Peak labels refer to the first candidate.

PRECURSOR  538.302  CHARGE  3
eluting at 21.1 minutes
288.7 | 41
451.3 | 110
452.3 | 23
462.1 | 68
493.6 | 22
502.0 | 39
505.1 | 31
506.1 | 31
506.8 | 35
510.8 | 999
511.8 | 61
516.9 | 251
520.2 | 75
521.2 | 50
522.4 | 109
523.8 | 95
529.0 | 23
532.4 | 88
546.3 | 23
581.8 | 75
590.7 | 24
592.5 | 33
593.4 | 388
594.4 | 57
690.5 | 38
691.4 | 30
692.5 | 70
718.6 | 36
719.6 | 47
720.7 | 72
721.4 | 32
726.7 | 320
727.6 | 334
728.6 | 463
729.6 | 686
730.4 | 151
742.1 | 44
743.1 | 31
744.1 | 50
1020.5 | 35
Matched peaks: 451.3 = y(1); 452.3 = y(1) isotope; 510.8 = b(7)++; 522.4 = y(2); 532.4 = prec-H2O+++; 546.3 = b(8)++; 581.8 = b(9)++; 593.4 = y(3); 594.4 = y(3) isotope; 1020.5 = b(7)
Peptide candidates:
#1 [TMTpro]-RDNASGDAAK[TMTpro] 0.99
PTMs: a TMTpro tag on the N-terminus and a TMTpro tag on K10 | Organism: Homo sapiens | Precursor neutral mass: 1611.884 Da | Order taken from the database: R1-D7

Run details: Sample species: Homo sapiens. Sample conditions: material: retina (macular punch inferior to fovea); mixed in multiplex: post-mortem interval 12 h and 18 h, 7 donors; fraction: high pH fraction 20% acetonitrile. The proteins were cleaved with trypsin. How were the spectra acquired? On Orbitrap Eclipse, using CID. The fragment scans are low resolution (about ±0.5 m/z).